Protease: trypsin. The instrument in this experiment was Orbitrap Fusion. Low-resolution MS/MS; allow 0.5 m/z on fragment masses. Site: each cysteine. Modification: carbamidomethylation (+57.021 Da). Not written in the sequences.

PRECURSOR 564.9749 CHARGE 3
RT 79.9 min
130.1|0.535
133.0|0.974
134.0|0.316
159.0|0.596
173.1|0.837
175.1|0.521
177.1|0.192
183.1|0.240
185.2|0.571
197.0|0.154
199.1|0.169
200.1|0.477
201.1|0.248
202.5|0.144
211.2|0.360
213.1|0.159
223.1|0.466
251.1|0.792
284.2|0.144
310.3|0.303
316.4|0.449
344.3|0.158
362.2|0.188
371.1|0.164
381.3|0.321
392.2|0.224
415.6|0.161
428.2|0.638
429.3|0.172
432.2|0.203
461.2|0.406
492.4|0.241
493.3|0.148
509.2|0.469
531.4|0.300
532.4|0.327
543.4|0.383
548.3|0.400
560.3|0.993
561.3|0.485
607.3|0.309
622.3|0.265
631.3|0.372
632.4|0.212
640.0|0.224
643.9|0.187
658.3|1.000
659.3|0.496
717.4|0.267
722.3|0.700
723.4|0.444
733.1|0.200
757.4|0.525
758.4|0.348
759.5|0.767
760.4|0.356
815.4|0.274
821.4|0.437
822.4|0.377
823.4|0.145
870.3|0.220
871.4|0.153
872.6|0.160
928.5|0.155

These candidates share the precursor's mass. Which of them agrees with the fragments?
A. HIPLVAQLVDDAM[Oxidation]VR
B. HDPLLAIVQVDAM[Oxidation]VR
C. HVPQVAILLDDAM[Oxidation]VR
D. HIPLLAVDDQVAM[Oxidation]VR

HIPLVAQLVDDAM[Oxidation]VR, option A. b and y ions matched to peaks: 15 for A, 7 for B, 12 for C and 8 for D.

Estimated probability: 0.99
Annotated peaks: 175.1 y1+; 607.3 y5+; 722.3 y6+; 821.4 y7+; 251.1 b2+; 461.2 b4+; 560.3 b5+; 631.3 b6+; 316.4 b6++; 759.5 b7+; 872.6 b8+; 223.1 a2+; 561.3 b5+ isotope; 760.4 b7+ isotope